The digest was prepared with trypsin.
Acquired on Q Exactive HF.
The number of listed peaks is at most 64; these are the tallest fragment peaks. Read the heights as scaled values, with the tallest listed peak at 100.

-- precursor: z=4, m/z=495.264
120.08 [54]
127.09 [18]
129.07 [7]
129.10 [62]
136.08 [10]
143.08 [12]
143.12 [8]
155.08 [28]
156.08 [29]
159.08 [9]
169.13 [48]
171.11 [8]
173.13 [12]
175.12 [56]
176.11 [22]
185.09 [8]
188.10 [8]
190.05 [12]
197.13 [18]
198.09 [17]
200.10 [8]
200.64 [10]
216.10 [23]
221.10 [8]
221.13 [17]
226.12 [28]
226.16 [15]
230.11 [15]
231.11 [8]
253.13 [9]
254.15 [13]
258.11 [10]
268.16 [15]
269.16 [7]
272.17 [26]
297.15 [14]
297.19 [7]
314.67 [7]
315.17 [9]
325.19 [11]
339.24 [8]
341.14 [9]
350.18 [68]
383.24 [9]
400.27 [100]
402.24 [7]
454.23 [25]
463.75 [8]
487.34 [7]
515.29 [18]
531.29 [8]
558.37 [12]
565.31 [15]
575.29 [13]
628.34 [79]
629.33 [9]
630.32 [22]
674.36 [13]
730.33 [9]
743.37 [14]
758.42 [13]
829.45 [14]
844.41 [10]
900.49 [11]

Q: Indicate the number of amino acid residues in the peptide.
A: 20 residues.

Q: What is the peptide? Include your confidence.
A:
  IGPVAADPQTGAAAKDDPKR, 99%

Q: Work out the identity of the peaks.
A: 143.12 a2; 171.11 b2; 175.12 y1; 200.10 internal GAA; 200.64 y3++; 230.11 internal TGA; 254.15 internal GPV; 258.11 internal AAD; 268.16 b3; 315.17 internal AKD; 325.19 internal GPVA; 341.14 internal DPQ; 383.24 y3-NH3; 400.27 y3; 454.23 internal PVAAD; 515.29 y4; 565.31 y11++; 629.33 y12++; 630.32 y5; 758.42 y6; 829.45 y7; 900.49 y8

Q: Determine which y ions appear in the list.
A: y1, y3, y4, y5, y6, y7, y8, y11 and y12.

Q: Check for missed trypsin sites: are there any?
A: 2 found, after K15 and K19.

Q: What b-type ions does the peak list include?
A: b2 and b3.